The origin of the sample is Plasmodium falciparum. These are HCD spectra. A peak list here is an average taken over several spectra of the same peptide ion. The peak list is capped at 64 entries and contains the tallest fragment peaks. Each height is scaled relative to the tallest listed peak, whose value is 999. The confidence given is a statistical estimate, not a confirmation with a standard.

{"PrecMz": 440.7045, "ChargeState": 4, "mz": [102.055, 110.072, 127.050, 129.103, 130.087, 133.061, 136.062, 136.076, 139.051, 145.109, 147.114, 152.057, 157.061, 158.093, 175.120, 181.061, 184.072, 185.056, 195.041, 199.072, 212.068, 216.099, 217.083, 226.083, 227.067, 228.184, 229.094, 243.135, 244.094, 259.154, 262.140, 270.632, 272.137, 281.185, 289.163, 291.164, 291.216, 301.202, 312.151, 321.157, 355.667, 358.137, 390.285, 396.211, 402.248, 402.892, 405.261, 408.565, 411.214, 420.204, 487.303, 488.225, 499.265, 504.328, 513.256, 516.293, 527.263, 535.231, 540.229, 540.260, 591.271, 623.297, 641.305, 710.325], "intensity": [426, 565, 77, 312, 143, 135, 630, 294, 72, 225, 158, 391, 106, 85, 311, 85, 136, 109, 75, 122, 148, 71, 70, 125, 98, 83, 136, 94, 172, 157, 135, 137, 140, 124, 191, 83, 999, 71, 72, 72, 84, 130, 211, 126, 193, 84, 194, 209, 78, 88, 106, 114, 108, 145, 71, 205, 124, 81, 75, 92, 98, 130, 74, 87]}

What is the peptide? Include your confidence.
  [iTRAQ4plex]-HEETSSEGNENLNR - 99%

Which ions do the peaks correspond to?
{"imm(E)": 102.055, "imm(H)": 110.072, "tag ion": 145.109, "y(1)-NH3": 158.093, "y(1)": 175.120, "b(3)++": 270.632, "y(2)-NH3": 272.137, "y(2)": 289.163, "b(4)-H2O++": 312.151, "b(4)++": 321.157, "b(5)-H2O++": 355.667, "internal NEN": 358.137, "y(3)": 402.248, "b(2)": 411.214, "y(4)-NH3": 499.265, "y(4)": 516.293, "b(3)": 540.260, "b(4)-H2O": 623.297, "b(4)": 641.305, "b(5)-H2O": 710.325}

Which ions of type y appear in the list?
y1, y2, y3 and y4.

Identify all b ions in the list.
b2, b3 and b4.